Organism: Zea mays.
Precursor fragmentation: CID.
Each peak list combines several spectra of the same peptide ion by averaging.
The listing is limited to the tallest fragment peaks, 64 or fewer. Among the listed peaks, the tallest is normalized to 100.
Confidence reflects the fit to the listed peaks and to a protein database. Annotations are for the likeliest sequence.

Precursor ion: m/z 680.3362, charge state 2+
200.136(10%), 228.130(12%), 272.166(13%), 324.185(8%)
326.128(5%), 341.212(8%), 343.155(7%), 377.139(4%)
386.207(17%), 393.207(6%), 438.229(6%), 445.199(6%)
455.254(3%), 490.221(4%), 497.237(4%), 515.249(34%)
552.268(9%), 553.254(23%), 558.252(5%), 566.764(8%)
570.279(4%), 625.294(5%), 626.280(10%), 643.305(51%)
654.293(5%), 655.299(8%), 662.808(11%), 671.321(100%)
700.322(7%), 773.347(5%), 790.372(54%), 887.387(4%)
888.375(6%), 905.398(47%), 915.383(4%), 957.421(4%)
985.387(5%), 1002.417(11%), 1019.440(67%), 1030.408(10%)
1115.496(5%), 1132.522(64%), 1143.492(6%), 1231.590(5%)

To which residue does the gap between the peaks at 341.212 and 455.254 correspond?
Peak-to-peak difference 114.042; matches asparagine (N), residue mass 114.043.

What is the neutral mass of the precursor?
1358.658 Da, calculated as (m/z − 1.00728) × 2.

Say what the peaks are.
272.166 → y2 +PR
386.207 → y3 +N
515.249 → y4 +E
643.305 → y5 +Q
790.372 → y6 +F
905.398 → y7 +D
1019.440 → y8 +N
1132.522 → y9 +L
566.764 → y9^2
1231.590 → y10 +V
228.130 → b2 +QV
341.212 → b3 +L
455.254 → b4 +N
570.279 → b5 +D
497.237 → y4-H2O
625.294 → y5-H2O
626.280 → y5-NH3
773.347 → y6-NH3
887.387 → y7-H2O
888.375 → y7-NH3
1002.417 → y8-NH3
1115.496 → y9-NH3
558.252 → y9-NH3^2
324.185 → b3-NH3
438.229 → b4-NH3
552.268 → b5-H2O
553.254 → b5-NH3
700.322 → b6-NH3
957.421 → b8-NH3
200.136 → a2
671.321 → parent-H2O^2
343.155 → int LND
377.139 → int NDF
490.221 → int LNDF

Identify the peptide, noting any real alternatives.
1. QVLNDFQENPR - very high